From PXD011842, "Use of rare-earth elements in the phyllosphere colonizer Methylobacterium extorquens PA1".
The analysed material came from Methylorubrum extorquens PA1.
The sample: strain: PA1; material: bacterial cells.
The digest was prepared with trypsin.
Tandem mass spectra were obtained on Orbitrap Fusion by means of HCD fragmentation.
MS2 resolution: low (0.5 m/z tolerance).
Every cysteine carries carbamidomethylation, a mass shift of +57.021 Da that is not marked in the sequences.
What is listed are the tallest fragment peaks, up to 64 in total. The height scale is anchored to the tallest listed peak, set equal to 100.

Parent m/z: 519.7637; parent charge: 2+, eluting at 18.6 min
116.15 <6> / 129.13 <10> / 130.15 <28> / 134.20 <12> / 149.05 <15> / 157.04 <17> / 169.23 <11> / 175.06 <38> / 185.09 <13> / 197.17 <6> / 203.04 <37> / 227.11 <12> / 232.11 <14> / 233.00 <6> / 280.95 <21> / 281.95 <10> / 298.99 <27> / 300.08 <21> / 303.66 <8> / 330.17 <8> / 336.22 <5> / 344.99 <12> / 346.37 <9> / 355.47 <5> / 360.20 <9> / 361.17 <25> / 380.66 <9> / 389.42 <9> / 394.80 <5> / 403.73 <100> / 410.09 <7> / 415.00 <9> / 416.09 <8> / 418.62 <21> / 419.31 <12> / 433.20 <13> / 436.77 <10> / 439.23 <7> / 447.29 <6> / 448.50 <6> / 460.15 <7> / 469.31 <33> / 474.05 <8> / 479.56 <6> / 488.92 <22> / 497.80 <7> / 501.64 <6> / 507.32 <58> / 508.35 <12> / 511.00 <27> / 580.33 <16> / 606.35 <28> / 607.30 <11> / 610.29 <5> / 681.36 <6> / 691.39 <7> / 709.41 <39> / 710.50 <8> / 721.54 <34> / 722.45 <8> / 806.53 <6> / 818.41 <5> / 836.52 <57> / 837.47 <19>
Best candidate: TTDDVFKGR [very high, 99%]
Mods: none
Elemental formula: C44H71N13O16
Precursor error: -1.3 ppm
Explained intensity: 47%
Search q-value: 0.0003
Stretches of unproven order: G8-R9
Fragment annotation: y1-H2O (157.04), a2 or y1 (175.06), b2-H2O (185.09), b2 (203.04), y2 (232.11), y5++ (303.66), y3 (360.20), y6++ (361.17), y7++ (418.62), b4 (433.20), y8++ (469.31), y4 (507.32), y4 13C (508.35), parent-H2O++ (511.00), y5 (606.35), y5 13C (607.30), y6 (721.54), y6 13C (722.45), y7-H2O (818.41), y7 (836.52), y7 13C (837.47)